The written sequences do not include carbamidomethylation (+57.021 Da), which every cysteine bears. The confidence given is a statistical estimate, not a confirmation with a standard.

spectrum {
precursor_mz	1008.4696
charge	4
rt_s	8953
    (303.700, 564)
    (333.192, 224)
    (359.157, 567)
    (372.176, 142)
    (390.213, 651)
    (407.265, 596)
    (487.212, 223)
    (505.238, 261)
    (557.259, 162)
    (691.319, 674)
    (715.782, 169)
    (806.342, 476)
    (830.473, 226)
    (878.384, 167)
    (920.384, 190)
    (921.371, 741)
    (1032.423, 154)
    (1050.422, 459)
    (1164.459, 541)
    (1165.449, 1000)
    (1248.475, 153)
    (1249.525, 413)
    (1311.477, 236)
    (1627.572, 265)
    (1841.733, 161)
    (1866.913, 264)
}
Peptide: SAAEQIDYIEELVNKYPIITIEDAM[Oxidation]DEN[Deamidated]DWDGWK
Assignment confidence: fair
Alternative assignments: SAAEQIDYIEELVNKYPIITIEDAM[Oxidation]DENDWDGWK picked at isotope +1 (speculative)
Source protein: Enolase (eno, Q8DTS9)
Protein positions: 268-301
Protein's organism: Streptococcus mutans
Precursor neutral mass: 4029.849 Da
Peak identities for the first candidate:
  1165.449 y9
  921.371 y7
  691.319 y5
  390.213 y3
  359.157 b4
  806.342 y6
  1050.422 y8
  1627.572 y13
  1866.913 b16
  505.238 y4
  333.192 y2
  487.212 b5
  878.384 b8
  1841.733 y15
  1032.423 y8-H2O
  1248.475 y10-CH4SO
  372.176 int(IEE)

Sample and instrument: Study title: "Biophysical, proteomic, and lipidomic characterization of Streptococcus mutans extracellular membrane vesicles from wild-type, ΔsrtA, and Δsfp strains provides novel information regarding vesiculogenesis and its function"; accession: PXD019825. The sample comes from Streptococcus mutans serotype C. Recorded for this sample: material: cytoplasmic membrane; medium: Terleckyj defined medium; genotype: sfp deletion. The protease here was trypsin. Note that the instrument was Q Exactive HF.